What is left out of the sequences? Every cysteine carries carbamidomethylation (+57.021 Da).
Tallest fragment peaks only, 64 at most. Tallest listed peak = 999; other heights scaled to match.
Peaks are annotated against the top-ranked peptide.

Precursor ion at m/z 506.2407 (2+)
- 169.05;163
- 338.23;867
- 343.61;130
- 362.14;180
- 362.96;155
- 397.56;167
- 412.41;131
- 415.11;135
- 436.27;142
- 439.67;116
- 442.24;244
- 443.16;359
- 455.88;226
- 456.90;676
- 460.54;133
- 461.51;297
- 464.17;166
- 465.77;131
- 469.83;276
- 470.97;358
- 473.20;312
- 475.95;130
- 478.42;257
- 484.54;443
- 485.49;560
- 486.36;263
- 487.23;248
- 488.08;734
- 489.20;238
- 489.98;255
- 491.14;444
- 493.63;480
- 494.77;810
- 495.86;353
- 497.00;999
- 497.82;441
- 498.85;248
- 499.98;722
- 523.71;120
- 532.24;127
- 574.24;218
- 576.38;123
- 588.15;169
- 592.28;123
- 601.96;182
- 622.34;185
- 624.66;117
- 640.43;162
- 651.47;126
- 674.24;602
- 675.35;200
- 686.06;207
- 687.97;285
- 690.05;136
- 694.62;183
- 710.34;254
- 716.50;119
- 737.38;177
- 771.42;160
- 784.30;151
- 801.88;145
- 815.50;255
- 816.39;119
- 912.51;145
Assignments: y2 +YR at 338.23, y7 at 815.50, y8 +P at 912.51, y8²⁺ at 456.90, b7 at 674.24, y3-NH3 at 436.27, y6-H2O at 710.34, a2 at 169.05, prec-H2O²⁺ at 497.00, b7 13C at 675.35, y7 13C at 816.39
Candidate sequences:
#1 VPSTSSDYR, 0.90
Mods: none
Theoretical neutral mass: 1010.4669 Da
Protein: 4-coumarate--CoA ligase (KP509_36G025100, A0A8T2QBF9)
Residues: 204-212
Taxon: Ceratopteris richardii
Residues whose order the peaks leave open: S3-D7, Y8-R9

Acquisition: Sample origin: Ceratopteris richardii. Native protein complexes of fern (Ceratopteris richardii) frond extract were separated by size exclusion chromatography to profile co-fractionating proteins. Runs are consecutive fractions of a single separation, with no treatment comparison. Sample details: run type: fraction series; material: frond extract; extract: native extract, size exclusion chromatography. Digestion protease: trypsin. Note that the instrument was Orbitrap Fusion. Fragment m/z values are accurate only to about 0.5.